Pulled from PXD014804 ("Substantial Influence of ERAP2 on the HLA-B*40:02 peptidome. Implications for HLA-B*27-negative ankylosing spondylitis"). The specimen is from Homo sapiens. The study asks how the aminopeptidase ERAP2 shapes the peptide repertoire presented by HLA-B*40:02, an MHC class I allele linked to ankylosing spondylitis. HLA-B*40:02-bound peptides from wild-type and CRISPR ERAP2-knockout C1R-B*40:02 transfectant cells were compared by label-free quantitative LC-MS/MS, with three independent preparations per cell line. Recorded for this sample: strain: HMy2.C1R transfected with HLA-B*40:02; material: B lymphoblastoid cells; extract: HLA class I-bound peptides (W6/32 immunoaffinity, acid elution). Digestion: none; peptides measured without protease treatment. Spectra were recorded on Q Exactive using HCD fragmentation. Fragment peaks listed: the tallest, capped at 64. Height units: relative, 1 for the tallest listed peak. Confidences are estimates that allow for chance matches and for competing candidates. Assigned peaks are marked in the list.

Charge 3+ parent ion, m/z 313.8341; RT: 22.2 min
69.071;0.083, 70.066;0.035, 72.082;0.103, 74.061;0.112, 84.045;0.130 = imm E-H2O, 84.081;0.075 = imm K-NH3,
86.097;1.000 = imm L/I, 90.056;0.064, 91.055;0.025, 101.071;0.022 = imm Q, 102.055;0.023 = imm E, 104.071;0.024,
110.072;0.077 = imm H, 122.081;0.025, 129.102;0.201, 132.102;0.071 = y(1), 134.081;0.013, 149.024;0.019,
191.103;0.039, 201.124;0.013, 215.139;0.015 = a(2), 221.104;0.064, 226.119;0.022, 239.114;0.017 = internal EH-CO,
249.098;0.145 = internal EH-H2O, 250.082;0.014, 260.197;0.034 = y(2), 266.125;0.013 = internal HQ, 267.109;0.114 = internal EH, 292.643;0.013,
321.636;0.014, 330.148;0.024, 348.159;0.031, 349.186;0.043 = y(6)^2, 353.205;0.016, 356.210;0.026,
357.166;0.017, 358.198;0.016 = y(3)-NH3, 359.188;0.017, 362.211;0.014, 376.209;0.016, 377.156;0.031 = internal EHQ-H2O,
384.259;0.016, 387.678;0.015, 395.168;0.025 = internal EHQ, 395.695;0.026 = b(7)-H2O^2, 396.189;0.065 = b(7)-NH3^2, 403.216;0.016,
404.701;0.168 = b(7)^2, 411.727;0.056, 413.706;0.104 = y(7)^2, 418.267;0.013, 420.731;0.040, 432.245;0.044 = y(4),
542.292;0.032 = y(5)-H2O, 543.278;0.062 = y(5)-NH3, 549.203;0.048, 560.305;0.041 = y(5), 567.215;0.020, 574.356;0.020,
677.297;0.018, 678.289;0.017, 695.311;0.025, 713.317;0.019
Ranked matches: {"IEHQGDKL": "99%"}
Modified residues: none | Molecular formula: C40H66N12O14 | Calculated mass: 938.4821 Da | Precursor mass error: -1.8 ppm | Intensity explained: 64% | Bond coverage: 6 of 7 | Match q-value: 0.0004 | Taxon: Homo sapiens | Observed mass: 938.480 Da